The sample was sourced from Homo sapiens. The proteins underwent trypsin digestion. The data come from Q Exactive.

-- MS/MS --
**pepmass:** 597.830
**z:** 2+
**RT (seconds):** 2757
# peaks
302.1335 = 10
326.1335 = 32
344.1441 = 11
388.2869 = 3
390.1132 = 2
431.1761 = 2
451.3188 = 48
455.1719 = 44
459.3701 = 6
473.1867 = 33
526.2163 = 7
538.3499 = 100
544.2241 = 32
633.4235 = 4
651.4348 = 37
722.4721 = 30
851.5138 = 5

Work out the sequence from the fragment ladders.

The 2+ precursor at m/z 597.830 corresponds to a neutral mass of 1193.645 Da.

y series | from C-terminus | start H2O + H+ (19.018):
y1 451.3188: +432.3010 = K(+304.21)
y2 538.3499: +87.0311 = S
y3 651.4348: +113.0849 = L/I
y4 722.4721: +71.0373 = A
y5 851.5138: +129.0417 = E
MH+ exceeds the last y ion by 343.14, corresponding to a gap, left open

We read the b series from the N-terminus, starting from a proton (1.007):
b? 344.1441: +343.1368 = a gap, left open
b? 473.1867: +129.0426 = E
b? 544.2241: +71.0374 = A
From the last b ion up to MH+ less water: 632.42 = a gap, left open

Combined: <343.1368>EALSK[+304.2071]. These steps give only the mass of each gap. L = Leu or Ile.

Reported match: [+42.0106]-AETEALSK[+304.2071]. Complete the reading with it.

The gap of 343.1368 is [+42.0106]-AET, calculated 343.138.
Whole peptide: calculated 1193.646 Da, measured 1193.645.

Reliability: 99%
Fragment matches:
  451.3188 y1
  538.3499 y2
  651.4348 y3
  722.4721 y4
  851.5138 y5
  344.1441 b3
  473.1867 b4
  544.2241 b5
  633.4235 y3-H2O
  326.1335 b3-H2O
  455.1719 b4-H2O
  526.2163 b5-H2O
  302.1335 int(TEA)
  431.1761 int(ETEA)